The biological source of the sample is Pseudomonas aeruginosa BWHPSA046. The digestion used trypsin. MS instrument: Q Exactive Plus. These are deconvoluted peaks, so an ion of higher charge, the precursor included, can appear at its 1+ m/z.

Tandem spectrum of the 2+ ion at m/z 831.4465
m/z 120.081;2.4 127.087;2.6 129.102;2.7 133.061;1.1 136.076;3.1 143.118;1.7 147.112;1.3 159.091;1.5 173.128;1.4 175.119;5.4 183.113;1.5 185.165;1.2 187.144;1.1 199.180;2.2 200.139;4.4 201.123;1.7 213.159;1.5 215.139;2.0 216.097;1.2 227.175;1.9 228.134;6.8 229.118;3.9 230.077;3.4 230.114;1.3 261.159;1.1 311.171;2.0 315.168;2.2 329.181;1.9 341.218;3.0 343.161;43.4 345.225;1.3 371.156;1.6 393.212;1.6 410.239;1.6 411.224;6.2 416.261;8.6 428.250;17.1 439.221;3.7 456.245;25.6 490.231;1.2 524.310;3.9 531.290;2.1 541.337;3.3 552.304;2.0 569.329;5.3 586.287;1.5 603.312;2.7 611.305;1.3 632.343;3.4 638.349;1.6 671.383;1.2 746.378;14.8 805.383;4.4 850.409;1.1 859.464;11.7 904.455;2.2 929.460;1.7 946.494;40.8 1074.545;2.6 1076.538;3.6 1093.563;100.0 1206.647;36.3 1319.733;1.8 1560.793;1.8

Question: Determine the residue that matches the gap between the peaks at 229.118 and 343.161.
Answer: It works out to 114.043, which fits asparagine (N) (residue mass 114.043).

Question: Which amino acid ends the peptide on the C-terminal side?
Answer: Arginine, symbol R.

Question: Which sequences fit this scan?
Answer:
#1 IDNLIFSINTDAAVR 99%

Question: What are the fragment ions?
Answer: y1 = 175.119, y3 = 345.225, y4 = 416.261, y5 = 531.290, y7 = 746.378, y8 = 859.464, y9 = 946.494, y10 = 1093.563, y11 = 1206.647, y12 = 1319.733, b2 = 229.118, b3 = 343.161, b4 = 456.245, b5 = 569.329, y9-NH3 = 929.460, y10-NH3 = 1076.538, b4-NH3 = 439.221, b5-NH3 = 552.304, a2 = 201.123, a3 = 315.168, a4 = 428.250, a5 = 541.337, internal LI-CO = 199.180, internal NL-CO = 200.139, internal NT = 216.097, internal LI = 227.175, internal NL = 228.134, internal DN = 230.077, internal IF = 261.159, internal INT-H2O = 311.171, internal INT = 329.181, internal NLI = 341.218, imm(F) = 120.081

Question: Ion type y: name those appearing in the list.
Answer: y1, y3, y4, y5, y7, y8, y9, y10, y11 and y12.

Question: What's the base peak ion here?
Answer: The ion observed at m/z 1093.563 is y10. It represents the last 10 residues (FSINTDAAVR), charge 1+.